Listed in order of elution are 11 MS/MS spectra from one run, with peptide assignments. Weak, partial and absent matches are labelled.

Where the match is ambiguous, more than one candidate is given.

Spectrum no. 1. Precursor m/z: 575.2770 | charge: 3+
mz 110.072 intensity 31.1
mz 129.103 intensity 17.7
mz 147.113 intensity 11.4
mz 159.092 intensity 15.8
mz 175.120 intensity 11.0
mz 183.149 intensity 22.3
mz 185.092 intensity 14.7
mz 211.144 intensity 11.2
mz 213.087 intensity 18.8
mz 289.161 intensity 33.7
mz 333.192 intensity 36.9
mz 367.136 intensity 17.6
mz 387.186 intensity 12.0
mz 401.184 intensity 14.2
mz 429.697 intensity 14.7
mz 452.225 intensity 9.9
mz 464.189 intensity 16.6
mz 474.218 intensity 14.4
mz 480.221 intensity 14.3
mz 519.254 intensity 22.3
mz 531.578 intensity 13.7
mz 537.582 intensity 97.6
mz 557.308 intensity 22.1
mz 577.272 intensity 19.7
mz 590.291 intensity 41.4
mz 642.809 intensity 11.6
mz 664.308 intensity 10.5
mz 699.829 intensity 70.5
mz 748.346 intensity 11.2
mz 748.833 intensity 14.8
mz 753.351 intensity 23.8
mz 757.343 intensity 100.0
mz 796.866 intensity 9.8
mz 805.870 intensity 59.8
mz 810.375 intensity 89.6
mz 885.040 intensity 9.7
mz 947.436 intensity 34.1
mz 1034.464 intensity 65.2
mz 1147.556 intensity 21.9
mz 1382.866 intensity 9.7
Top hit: LPDGGHLSHGYATENR (0.99)
Ion assignments:
ion	m/z
y14^2	757.343
y15^3	537.582
y7	810.375
y13^2	699.829
y9	1034.464
y15^2	805.870
y5	590.291
y8	947.436
y2	289.161
imm(H)	110.072
y6	753.351
a2	183.149
y4	519.254
y10	1147.556
b6	577.272
internal-PD	213.087
internal-DGGH	367.136
internal-PDGGH	464.189
y14-NH3^2	748.833
internal-PD-CO	185.092
y8^2	474.218
y3-NH3	401.184
y11^2	642.809
b2	211.144
y14-H2O^2	748.346
y1	175.120
y15-H2O^2	796.866

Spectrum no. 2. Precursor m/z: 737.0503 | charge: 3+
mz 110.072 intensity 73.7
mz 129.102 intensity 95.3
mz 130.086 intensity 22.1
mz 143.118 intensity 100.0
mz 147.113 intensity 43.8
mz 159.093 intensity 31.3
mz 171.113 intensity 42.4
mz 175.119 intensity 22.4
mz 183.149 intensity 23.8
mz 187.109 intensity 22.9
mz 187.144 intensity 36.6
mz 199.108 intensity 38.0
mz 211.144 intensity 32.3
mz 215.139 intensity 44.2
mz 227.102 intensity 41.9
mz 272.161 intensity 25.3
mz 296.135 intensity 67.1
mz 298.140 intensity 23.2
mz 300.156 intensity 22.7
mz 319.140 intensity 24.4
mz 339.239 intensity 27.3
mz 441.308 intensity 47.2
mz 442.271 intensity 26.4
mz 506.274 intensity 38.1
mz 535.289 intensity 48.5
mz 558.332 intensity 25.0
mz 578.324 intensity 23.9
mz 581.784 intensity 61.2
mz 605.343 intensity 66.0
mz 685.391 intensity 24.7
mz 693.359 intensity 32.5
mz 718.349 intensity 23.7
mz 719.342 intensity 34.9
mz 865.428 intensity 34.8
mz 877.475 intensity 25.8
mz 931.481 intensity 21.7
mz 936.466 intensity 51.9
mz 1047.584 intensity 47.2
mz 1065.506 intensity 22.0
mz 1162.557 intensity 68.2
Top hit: AVSTKPTPPPAPEASAESGLSSK (0.90)
Ion assignments:
ion	m/z
a2	143.118
y1-H2O	129.102
y12	1162.557
y12^2	581.784
y10	936.466
b11	1047.584
y1	147.113
b2	171.113
y9	865.428
b7	685.391
internal-APE	298.140
y1-NH3	130.086
y11	1065.506

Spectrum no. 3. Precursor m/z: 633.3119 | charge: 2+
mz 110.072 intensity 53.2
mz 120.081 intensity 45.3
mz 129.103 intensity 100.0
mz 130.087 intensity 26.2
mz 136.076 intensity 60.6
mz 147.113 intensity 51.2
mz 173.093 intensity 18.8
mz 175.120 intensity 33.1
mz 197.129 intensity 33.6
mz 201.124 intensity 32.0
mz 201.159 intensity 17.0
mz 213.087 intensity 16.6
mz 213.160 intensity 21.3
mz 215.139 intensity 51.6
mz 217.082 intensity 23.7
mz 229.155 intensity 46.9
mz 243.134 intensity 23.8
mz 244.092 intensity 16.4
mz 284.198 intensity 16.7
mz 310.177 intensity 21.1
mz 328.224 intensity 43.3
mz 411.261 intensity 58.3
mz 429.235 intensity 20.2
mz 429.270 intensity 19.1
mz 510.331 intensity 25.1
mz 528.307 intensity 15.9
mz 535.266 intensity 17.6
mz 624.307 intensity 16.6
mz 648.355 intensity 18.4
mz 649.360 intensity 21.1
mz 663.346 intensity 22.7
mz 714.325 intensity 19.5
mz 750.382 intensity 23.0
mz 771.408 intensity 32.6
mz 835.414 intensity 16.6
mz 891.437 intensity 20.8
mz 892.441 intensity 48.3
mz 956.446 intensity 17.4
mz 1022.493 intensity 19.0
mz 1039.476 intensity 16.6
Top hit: LEDHSFINYK (0.70)
Ion assignments:
ion	m/z
y1-H2O	129.103
imm(Y)	136.076
imm(H)	110.072
a2	215.139
y1	147.113
imm(F)	120.081
y6	771.408
y1-NH3	130.087
b2	243.134
y2	310.177
y7-NH3	891.437
b8	956.446
parent-H2O^2	624.307

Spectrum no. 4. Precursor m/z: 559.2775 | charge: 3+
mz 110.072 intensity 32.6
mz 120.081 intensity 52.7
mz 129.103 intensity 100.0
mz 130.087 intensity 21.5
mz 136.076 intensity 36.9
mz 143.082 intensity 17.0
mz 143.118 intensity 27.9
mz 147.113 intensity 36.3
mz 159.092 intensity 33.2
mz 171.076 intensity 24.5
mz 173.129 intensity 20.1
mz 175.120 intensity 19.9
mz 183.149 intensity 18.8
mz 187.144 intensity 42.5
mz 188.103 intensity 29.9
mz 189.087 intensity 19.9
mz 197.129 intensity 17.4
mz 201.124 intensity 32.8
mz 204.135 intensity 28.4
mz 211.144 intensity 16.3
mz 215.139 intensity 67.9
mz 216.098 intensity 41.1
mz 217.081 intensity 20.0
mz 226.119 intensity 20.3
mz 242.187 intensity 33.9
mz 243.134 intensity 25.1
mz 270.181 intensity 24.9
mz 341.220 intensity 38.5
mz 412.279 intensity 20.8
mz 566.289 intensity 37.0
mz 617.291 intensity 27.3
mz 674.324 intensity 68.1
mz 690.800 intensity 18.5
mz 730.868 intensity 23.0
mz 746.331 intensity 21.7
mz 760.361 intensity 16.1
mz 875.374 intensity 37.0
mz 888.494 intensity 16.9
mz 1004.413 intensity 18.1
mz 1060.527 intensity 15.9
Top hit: NTISEAGDKLE(+57.02)QADK (0.15); or NTISEAGDKLEQAD(+57.02)K (0.10); or NTISEAGDK(+57.02)LEQADK (0.05)
Ion assignments (top candidate):
ion	m/z
y1-H2O	129.103
y12^2	674.324
b2	216.098
y10^2	566.289
y1	147.113
a2	188.103
y13^2	730.868
y1-NH3	130.087
y9	1060.527

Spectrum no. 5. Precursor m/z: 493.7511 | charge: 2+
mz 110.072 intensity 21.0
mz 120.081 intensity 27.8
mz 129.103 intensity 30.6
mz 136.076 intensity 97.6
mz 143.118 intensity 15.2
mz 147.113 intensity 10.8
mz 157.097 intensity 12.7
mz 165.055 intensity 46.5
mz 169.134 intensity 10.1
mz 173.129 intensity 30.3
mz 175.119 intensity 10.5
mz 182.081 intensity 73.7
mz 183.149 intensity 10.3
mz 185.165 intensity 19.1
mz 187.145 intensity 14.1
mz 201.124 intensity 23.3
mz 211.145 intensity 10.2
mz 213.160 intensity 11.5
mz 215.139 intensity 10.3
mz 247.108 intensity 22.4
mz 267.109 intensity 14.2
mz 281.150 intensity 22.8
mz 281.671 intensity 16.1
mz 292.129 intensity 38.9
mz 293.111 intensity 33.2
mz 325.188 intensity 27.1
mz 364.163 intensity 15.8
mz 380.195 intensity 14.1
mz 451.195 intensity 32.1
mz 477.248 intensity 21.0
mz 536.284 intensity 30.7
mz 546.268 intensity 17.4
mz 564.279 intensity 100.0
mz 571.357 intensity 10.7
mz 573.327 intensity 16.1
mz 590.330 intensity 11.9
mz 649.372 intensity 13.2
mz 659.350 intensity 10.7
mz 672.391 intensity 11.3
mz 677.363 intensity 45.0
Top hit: SPEHLIQY (0.98)
Ion assignments:
ion	m/z
b5	564.279
imm(Y)	136.076
y1	182.081
b6	677.363
y2-H2O	292.129
y2-NH3	293.111
b4	451.195
a5	536.284
internal-PEHL	477.248
imm(H)	110.072
b5-H2O	546.268
internal-PEH	364.163
internal-EH	267.109
internal-EHL	380.195
a2	157.097
internal-PEHLI	590.330
b6-H2O	659.350

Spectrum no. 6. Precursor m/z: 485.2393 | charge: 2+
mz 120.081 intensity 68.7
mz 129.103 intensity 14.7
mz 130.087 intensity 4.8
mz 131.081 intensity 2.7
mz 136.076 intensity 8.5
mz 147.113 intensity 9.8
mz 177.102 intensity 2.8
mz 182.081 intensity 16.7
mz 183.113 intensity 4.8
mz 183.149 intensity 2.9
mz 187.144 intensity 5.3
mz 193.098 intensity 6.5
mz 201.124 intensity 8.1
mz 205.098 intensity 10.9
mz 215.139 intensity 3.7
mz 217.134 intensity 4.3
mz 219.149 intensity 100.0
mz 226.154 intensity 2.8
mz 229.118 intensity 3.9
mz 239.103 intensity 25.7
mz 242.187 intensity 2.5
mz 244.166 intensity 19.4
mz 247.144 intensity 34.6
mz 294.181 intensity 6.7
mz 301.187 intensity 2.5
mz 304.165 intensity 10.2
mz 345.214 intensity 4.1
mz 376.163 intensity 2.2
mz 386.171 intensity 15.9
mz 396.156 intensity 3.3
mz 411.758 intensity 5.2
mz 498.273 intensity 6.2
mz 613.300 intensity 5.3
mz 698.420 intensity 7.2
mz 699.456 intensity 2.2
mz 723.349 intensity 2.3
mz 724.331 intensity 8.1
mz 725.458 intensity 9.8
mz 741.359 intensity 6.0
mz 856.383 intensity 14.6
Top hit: LDQDGFFK (0.99)
Ion assignments:
ion	m/z
imm(F)	120.081
y1-H2O	129.103
y7	856.383
y1	147.113
y6-NH3	724.331
a2	201.124
y2	294.181
y4	498.273
y6	741.359
y5	613.300
y1-NH3	130.087
b2	229.118
y6-H2O	723.349

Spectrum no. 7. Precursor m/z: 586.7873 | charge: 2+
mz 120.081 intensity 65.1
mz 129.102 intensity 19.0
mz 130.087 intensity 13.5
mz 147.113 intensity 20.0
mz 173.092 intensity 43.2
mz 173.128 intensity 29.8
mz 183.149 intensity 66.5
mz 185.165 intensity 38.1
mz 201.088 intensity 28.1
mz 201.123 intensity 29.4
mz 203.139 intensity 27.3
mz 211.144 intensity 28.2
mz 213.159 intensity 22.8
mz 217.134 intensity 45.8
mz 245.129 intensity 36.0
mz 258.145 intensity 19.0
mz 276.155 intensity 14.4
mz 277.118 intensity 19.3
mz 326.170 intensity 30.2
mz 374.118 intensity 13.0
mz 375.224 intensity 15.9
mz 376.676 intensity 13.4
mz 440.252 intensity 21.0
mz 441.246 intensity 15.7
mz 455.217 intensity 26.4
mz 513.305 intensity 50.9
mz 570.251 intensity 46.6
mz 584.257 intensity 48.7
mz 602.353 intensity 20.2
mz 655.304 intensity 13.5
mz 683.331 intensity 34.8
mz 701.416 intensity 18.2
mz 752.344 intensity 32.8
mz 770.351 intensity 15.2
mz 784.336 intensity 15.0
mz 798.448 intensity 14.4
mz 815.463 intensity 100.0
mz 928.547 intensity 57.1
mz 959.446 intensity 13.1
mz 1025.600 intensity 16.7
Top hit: AEPIDEEVSLA (0.70)
Ion assignments:
ion	m/z
a2	173.092
b2	201.088
y2	203.139
b7	784.336
b6	655.304

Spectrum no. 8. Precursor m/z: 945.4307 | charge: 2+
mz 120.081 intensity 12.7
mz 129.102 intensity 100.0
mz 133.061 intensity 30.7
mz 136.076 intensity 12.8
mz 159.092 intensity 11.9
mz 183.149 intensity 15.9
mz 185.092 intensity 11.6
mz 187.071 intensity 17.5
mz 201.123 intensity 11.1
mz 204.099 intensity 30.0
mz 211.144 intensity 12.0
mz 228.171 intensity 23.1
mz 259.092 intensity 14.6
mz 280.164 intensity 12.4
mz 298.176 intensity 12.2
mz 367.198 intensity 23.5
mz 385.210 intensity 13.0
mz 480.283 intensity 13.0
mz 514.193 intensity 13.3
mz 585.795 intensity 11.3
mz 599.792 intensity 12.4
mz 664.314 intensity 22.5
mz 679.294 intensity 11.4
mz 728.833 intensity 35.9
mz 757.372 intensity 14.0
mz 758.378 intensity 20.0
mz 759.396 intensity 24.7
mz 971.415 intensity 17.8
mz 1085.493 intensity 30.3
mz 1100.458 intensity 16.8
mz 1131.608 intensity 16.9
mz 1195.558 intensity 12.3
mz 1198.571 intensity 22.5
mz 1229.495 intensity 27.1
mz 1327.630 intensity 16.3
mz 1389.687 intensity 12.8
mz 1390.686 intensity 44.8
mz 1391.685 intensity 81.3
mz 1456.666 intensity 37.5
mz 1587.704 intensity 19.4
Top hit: PWDDETNLEEMVANVK (0.50)
Ion assignments:
ion	m/z
y1-H2O	129.102
b10	1229.495
y2-H2O	228.171
b8	971.415
b9	1100.458
b4	514.193
imm(W)	159.092

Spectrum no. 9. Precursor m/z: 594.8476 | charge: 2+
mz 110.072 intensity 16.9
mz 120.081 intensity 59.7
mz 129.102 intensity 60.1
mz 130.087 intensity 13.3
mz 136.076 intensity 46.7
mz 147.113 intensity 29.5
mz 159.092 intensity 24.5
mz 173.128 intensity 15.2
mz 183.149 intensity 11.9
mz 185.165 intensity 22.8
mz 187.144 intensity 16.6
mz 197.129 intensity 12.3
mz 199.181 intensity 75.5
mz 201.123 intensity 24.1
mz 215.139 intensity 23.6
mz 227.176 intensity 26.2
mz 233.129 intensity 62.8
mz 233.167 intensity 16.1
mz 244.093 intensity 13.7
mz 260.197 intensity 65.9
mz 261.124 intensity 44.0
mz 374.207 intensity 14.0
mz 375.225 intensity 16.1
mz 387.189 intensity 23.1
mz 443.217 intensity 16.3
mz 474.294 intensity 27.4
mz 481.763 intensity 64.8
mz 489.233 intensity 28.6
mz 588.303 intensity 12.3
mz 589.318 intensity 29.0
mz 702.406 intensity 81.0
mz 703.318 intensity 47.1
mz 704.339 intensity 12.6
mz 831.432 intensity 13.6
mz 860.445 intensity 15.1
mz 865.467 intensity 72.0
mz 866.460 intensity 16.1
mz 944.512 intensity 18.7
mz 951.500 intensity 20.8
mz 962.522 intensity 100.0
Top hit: ILPYLDVDLK (0.99)
Ion assignments:
ion	m/z
y8	962.522
y6	702.406
a2	199.181
y7	865.467
y2	260.197
y8^2	481.763
internal-PY-CO	233.129
y1-H2O	129.102
imm(Y)	136.076
internal-PY	261.124
y1	147.113
y5	589.318
internal-PYLD	489.233
y4	474.294
b2	227.176
y8-H2O	944.512
internal-LDVD	443.217
y3	375.225
internal-LPY	374.207
y1-NH3	130.087
internal-PYLDV	588.303

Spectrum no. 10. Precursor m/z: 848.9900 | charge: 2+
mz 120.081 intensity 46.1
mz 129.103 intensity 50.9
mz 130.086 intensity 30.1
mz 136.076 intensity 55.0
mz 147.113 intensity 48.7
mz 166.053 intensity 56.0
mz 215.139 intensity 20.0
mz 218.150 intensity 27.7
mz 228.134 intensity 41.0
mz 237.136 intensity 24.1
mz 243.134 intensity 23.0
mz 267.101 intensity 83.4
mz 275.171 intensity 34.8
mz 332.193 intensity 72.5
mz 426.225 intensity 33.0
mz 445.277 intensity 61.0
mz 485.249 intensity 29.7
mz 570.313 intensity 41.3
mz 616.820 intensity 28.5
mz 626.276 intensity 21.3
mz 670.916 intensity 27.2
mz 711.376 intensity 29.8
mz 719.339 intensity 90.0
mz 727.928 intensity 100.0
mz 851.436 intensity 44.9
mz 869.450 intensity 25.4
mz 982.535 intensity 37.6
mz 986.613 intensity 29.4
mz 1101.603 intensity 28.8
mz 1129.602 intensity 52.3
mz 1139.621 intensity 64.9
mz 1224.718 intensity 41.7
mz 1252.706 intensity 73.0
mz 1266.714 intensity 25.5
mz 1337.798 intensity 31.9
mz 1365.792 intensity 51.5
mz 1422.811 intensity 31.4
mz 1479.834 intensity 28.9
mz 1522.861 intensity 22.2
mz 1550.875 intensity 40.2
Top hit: LENPTRPFLAILGGAK (0.99)
Ion assignments:
ion	m/z
y14^2	727.928
b11	1252.706
y4	332.193
b10	1139.621
y5	445.277
b12	1365.792
y1-H2O	129.103
y1	147.113
imm(F)	120.081
a11	1224.718
b10^2	570.313
internal-LGG	228.134
b15	1550.875
y3	275.171
a12	1337.798
b13	1422.811
y1-NH3	130.086
b6	711.376
y10	986.613
b14	1479.834
y2	218.150
b2	243.134
a2	215.139

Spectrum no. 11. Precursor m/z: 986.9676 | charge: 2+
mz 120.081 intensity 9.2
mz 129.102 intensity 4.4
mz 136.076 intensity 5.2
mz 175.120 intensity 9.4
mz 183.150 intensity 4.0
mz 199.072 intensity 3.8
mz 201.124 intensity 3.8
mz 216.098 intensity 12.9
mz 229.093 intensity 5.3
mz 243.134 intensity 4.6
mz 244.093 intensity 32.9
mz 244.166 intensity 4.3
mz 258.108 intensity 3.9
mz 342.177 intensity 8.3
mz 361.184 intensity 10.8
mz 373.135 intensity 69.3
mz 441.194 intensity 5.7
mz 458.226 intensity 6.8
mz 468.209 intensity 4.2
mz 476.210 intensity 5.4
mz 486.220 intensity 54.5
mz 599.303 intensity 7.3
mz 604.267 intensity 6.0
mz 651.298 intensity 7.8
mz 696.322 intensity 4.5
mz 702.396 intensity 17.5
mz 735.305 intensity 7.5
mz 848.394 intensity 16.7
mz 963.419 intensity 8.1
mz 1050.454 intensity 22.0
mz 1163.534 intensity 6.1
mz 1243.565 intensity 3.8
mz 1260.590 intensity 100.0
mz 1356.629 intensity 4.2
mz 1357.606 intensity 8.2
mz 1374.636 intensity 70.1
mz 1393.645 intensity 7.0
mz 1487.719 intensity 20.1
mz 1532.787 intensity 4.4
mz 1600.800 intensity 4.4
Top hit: (+57.02)-GEELINPISDLMQDADR (0.35); or GE(+57.02)ELINPISDLMQDADR (0.35)
Ion assignments (top candidate):
ion	m/z
y11	1260.590
y12	1374.636
b3	373.135
b4	486.220
b2	244.093
y9	1050.454
y13	1487.719
y7	848.394
a2	216.098
y3	361.184
y1	175.120
y12-NH3	1357.606
y8	963.419
y6	735.305
b5	599.303
a4	458.226
y10	1163.534
y5	604.267
y4	476.210
internal-EL	243.134
b6-NH3	696.322
y14	1600.800
b4-H2O	468.209
y12-H2O	1356.629
internal-IS	201.124
y11-NH3	1243.565

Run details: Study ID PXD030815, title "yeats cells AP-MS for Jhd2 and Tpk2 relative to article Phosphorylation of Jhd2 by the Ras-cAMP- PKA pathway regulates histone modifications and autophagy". The sample originates from Saccharomyces cerevisiae. Experimental condition: material: affinity-purified protein complexes from cell lysate; medium: YPD rich medium; time: grown to OD600 1.0; extract: anti-FLAG or IgG bead affinity purification, on-bead trypsin digest. Peptides were produced with trypsin as the protease. Acquisition details: instrument Q Exactive HF, fragmentation HCD.